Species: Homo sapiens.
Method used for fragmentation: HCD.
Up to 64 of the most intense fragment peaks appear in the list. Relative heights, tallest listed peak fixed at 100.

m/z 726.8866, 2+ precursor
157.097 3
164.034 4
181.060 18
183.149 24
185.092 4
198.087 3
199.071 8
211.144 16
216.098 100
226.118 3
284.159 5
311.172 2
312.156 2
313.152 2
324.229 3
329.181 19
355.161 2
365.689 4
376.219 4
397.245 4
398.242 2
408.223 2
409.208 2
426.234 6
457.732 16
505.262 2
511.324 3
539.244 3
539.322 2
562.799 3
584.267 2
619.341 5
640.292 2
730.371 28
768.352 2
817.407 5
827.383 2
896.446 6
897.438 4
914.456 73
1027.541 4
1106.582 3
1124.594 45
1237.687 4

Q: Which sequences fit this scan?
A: SQLPLPSPQETQK
How sure: confident

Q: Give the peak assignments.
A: 216.098 [b2], 914.456 [y8], 1124.594 [y10], 730.371 [y6], 183.149 [internal LP-CO], 329.181 [b3], 211.144 [internal LP], 457.732 [y8++], 199.071 [b2-NH3], 896.446 [y8-H2O], 426.234 [b4], 817.407 [y7], 619.341 [y11++], 1027.541 [y9], 376.219 [y3], 1237.687 [y11], 897.438 [y8-NH3], 365.689 [y6++], 185.092 [internal PS], 324.229 [internal LPL], 157.097 [internal PS-CO], 511.324 [a5], 198.087 [b2-H2O], 1106.582 [y10-H2O], 226.118 [internal PQ], 539.244 [internal PSPQE], 562.799 [y10++], 539.322 [b5], 355.161 [internal PQE], 505.262 [y4], 409.208 [y7++], 584.267 [internal PQETQ], 311.172 [b3-H2O], 312.156 [b3-NH3], 313.152 [internal SPQ], 408.223 [b4-H2O], 640.292 [internal PSPQET], 398.242 [a4]

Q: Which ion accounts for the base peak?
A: That peak, m/z 216.098, is b2: the first 2 residues (SQ), charge 1+.

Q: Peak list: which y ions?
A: y3, y4, y6, y7, y8, y9, y10 and y11.

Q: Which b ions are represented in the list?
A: b2, b3, b4 and b5.